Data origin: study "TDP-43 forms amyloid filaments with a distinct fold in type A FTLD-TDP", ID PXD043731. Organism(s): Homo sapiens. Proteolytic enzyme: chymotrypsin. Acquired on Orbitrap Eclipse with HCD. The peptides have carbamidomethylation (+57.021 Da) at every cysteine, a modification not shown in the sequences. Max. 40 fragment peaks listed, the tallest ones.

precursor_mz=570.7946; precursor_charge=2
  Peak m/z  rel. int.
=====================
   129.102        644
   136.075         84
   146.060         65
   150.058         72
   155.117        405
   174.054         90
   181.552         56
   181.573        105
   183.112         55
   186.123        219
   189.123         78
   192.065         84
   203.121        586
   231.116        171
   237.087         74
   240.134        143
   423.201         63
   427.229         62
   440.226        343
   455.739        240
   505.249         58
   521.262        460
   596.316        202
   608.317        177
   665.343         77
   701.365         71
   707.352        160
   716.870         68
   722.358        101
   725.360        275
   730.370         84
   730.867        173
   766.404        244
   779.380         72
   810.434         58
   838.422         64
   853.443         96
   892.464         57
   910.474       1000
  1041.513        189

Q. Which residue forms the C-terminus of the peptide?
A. Leucine or isoleucine [L/I].

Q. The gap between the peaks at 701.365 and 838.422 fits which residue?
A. The residue mass of histidine (H) is 137.059, which matches the gap of 137.057.

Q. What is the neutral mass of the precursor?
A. 1139.575 Da, found by subtracting 1.00728 from the m/z and multiplying the difference by 2.

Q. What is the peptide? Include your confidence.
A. VMGKEGVHGGGL
Conf.: 0.99

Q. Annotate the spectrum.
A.
186.123 → internal GK
189.123 → y2+
203.121 → a2+
231.116 → b2+
423.201 → internal EGVH
427.229 → y9++
440.226 → y5+
455.739 → y10++
505.249 → b11++
521.262 → y11++
596.316 → y7+
701.365 → b7+
707.352 → y8-H2O+
725.360 → y8+
810.434 → a8+
838.422 → b8+
853.443 → y9+
892.464 → y10-H2O+
910.474 → y10+
1041.513 → y11+